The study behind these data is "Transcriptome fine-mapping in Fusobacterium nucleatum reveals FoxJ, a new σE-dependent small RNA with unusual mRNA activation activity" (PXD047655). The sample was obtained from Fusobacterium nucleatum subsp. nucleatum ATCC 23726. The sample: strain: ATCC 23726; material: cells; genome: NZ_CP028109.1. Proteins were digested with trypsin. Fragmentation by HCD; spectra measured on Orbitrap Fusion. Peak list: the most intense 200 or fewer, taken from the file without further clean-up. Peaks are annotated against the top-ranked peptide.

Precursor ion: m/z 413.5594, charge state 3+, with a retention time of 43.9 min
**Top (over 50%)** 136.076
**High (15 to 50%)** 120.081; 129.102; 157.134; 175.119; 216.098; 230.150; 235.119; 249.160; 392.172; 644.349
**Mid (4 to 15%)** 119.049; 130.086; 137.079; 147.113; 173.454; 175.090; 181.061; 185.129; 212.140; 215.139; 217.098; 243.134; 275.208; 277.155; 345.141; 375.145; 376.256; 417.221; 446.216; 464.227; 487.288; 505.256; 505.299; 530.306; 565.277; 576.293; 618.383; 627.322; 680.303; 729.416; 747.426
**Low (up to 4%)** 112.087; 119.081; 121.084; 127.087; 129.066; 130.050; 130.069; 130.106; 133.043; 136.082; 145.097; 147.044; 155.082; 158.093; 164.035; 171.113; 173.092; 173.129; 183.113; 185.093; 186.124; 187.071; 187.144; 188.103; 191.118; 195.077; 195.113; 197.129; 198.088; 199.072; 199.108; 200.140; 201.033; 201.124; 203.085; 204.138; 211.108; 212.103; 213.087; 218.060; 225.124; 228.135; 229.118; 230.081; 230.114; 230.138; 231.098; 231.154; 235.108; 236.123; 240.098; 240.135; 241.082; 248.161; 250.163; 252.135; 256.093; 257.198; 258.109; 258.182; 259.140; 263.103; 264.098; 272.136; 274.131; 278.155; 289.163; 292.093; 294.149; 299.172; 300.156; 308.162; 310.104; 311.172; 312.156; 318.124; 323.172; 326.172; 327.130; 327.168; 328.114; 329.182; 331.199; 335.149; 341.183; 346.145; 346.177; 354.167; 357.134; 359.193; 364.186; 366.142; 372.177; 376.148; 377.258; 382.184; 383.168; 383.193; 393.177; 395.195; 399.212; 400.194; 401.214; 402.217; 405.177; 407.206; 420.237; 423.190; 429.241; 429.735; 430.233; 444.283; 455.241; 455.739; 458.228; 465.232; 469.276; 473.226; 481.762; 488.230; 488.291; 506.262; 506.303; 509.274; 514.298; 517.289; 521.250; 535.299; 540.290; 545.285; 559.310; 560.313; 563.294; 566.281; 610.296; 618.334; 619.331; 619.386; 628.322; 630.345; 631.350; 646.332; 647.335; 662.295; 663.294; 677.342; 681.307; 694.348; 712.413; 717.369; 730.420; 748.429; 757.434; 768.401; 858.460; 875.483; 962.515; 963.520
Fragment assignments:
mz,ion
136.076,Y immonium
129.102,y1-18
249.160,a2
147.113,y1
505.299,y4
376.256,y3
130.086,y1-17
747.426,y6
275.208,y2
487.288,y4-18
277.155,b2
618.383,y5
137.079,Y immonium 13C
345.141,SQE internal
729.416,y6-18
354.167,EIE-18 internal
962.515,y8
250.163,a2 13C
429.735,y7-17^2
748.429,y6 13C
858.460,y7-17
429.241,y7-18^2
359.193,ETK internal
730.420,y6-18 13C
257.198,y2-18
278.155,b2 13C
506.303,y4 13C
377.258,y3 13C
488.291,y4-18 13C
430.233,y7-17^2 13C
311.172,LSQ-18 internal
372.177,EIE internal
619.386,y5 13C
341.183,ETK-18 internal
364.186,b3
963.520,y8 13C
875.483,y7
346.177,b3-18
329.182,LSQ internal
473.226,EIET internal
458.228,LSQE internal
346.145,SQE internal 13C
481.762,y8^2
258.182,y2-17
327.130,SQE-18 internal
Top hit: YLSQEIETKK [0.99]
Chemical formula: C55H91N13O19 | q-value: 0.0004 | Organism: Fusobacterium nucleatum | Precursor neutral mass: 1237.656 Da